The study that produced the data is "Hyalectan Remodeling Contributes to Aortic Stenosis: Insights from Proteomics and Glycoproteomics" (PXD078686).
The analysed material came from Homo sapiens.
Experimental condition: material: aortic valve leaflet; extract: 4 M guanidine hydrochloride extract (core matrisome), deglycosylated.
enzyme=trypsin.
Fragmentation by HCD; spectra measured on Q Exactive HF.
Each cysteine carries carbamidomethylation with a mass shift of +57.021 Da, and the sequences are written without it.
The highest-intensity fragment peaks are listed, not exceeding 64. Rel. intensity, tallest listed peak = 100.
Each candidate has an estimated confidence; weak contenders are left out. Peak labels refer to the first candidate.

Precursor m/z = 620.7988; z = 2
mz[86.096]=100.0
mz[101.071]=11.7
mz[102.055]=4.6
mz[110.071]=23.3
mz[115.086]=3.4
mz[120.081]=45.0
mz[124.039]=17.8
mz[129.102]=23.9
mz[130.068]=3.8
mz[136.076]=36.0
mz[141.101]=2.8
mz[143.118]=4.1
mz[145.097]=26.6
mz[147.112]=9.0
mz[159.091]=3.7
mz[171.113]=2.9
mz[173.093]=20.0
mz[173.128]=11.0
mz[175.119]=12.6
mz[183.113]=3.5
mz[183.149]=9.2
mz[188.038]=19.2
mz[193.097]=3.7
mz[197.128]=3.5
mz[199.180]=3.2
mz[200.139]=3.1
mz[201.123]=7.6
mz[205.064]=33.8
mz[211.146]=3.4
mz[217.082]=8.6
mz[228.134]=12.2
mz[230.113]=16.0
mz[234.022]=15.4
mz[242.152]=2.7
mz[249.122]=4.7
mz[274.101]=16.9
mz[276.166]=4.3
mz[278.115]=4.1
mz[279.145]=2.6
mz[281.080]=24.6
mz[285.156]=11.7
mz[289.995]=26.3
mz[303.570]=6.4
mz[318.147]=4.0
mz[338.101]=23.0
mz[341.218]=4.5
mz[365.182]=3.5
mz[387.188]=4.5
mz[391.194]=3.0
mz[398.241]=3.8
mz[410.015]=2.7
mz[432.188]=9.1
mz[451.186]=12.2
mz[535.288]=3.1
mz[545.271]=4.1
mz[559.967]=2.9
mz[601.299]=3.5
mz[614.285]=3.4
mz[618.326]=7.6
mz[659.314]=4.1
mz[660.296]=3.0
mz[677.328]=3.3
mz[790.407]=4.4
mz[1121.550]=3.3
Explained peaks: {"281.080": "y2 +M[+15.9949]D", "338.101": "y3 +G", "451.186": "y4 +L", "173.093": "b2 +TA", "230.113": "b3 +G", "677.328": "b7", "790.407": "b8 +I", "217.082": "y2-CH4SO", "274.101": "y3-CH4SO", "387.188": "y4-CH4SO", "432.188": "b5-H2O", "545.271": "b6-H2O", "659.314": "b7-H2O", "660.296": "b7-NH3", "145.097": "a2", "143.118": "internal GI-CO", "171.113": "internal GI", "200.139": "internal IN-CO", "205.064": "internal GM[+15.9949]", "228.134": "internal IN", "278.115": "internal GYG", "285.156": "internal GIN", "318.147": "internal LGM[+15.9949]", "341.218": "internal INI", "398.241": "internal GINI", "86.096": "immonium L/I", "136.076": "immonium Y"}
Shortlist:
- TAGYGINILGM[+15.9949]D: confident, 99%
PTMs: oxidation on M11
Monoisotopic mass: 1239.5805 Da
Precursor mass error: +2.0 ppm
Explained intensity: 55%
Cleavages seen: 6 of 11
Neutral mass: 1239.583 Da